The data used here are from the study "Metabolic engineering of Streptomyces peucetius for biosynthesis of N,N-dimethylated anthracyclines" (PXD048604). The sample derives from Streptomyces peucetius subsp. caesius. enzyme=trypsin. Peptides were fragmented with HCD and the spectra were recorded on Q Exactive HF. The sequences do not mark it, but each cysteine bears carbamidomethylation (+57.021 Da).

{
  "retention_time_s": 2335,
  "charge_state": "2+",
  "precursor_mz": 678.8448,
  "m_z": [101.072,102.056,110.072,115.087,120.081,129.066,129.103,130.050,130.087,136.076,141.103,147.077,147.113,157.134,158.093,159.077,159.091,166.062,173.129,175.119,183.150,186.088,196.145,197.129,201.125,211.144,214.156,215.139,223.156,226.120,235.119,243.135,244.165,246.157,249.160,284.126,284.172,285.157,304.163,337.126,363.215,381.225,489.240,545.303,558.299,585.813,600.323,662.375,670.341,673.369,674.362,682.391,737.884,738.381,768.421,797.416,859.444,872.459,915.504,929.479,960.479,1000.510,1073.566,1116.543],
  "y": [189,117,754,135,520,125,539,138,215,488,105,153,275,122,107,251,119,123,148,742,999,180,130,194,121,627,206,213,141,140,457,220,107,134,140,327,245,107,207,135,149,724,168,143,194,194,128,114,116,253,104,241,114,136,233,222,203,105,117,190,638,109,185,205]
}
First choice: DAPLYDSLTPHK (firm, 99%)
Backbone bonds with an ion: 8 of 11; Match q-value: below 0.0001; Neutral mass: 1355.675 Da
Peaks accounted for:
immonium H 110.07
y1-18 129.10
y1-17 130.09
immonium Y 136.08
y1 147.11
a2 159.08
b3 284.13
y2 284.17
y3-18 363.22
y3 381.23
y10^2 585.81
y6 682.39
y7 797.42
y8 960.48
y9 1073.57
Likely also present: QLEQWQAAVER [z=2] - y1 175.12, y2 304.16, y5 545.30, y6 673.37, y7 859.44, y9 1116.54